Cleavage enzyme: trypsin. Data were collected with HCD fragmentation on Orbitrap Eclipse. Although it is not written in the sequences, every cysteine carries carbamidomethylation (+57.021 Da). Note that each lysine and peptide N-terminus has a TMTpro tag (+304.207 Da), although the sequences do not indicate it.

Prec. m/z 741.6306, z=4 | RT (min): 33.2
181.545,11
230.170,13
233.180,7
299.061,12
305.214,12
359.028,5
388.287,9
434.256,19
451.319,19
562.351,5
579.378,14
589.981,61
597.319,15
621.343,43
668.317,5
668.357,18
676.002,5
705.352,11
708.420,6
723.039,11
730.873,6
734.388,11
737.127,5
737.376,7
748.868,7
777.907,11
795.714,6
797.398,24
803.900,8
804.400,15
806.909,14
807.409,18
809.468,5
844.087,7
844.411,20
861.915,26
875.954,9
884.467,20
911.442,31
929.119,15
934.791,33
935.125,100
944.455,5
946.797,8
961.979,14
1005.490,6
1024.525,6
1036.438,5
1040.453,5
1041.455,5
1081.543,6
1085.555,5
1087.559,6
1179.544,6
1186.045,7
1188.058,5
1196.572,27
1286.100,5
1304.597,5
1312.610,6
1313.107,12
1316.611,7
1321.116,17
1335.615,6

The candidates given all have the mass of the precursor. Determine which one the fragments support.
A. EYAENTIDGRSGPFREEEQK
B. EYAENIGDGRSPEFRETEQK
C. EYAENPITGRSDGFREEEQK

Choice B, EYAENIGDGRSPEFRETEQK. Number of matched b and y ions: 11 for A, 24 for B and 11 for C.

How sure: 99%
Fragment ions: tag ion = 305.214; b(1) = 434.256; y(1) = 451.319; y(2)-NH3 = 562.351; y(2) = 579.378; y(12)+++ = 589.981; b(2) = 597.319; y(7)++ = 621.343; b(3) = 668.357; b(15)+++ = 676.002; b(10)++ = 705.352; y(3) = 708.420; y(16)+++ = 723.039; y(9)++ = 734.388; prec-H2O++++ = 737.127; prec-NH3++++ = 737.376; b(11)++ = 748.868; y(10)++ = 777.907; b(18)+++ = 795.714; b(4) = 797.398; y(4) = 809.468; y(19)+++ = 844.087; b(13)++ = 861.915; y(12)-NH3++ = 875.954; y(12)++ = 884.467; b(5) = 911.442; y(14)-NH3++ = 961.979; b(6) = 1024.525; b(7) = 1081.543; b(8)-NH3 = 1179.544; b(8) = 1196.572